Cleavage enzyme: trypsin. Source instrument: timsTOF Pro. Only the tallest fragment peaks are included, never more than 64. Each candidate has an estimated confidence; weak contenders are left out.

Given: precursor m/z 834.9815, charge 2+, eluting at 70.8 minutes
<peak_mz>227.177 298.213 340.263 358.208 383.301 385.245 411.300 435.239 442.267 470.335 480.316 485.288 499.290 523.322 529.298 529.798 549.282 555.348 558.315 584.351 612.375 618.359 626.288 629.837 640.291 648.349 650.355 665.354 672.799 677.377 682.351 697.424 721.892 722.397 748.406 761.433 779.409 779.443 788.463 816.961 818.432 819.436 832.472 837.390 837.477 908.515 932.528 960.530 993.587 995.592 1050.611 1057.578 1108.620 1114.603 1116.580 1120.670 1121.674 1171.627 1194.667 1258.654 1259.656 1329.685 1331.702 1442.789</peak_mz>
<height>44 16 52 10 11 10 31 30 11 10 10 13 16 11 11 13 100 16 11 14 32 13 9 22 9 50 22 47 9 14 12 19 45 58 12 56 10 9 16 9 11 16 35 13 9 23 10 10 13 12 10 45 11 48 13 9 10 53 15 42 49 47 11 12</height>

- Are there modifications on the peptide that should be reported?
  Yes, it has oxidation on M15.

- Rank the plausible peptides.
  IILASGGPQALVNIM[Oxidation]R (prob. 99%)

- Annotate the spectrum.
  227.177 = b2+, 298.213 = ILA internal, 340.263 = b3+, 383.301 = a4+, 385.245 = ILAS internal, 411.300 = b4+, 435.239 = y3+, 480.316 = b5-H2O+, 529.298 = y9++, 529.798 = y9++ isotope, 549.282 = y4+, 555.348 = b6+, 584.351 = y5-CH4SO+, 612.375 = b7+, 629.837 = y12++, 648.349 = y5+, 665.354 = y13++, 721.892 = y14++, 722.397 = y14++ isotope, 761.433 = y6+, 832.472 = y7+, 837.477 = b9+, 908.515 = b10+, 960.530 = y8+, 993.587 = y9-CH4SO+, 1050.611 = y10-CH4SO+, 1057.578 = y9+, 1114.603 = y10+, 1120.670 = b12+, 1121.674 = b12+ isotope, 1171.627 = y11+, 1194.667 = y12-CH4SO+, 1258.654 = y12+, 1259.656 = y12+ isotope, 1329.685 = y13+, 1442.789 = y14+

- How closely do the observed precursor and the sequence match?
  Using the theoretical m/z of 834.9769, one obtains an error of +5.5 ppm.

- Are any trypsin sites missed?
  There are none.

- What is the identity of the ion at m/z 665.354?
  The peak at m/z 665.354 belongs to y13++, i.e. the last 13 residues (ASGGPQALVNIMR), charge 2+.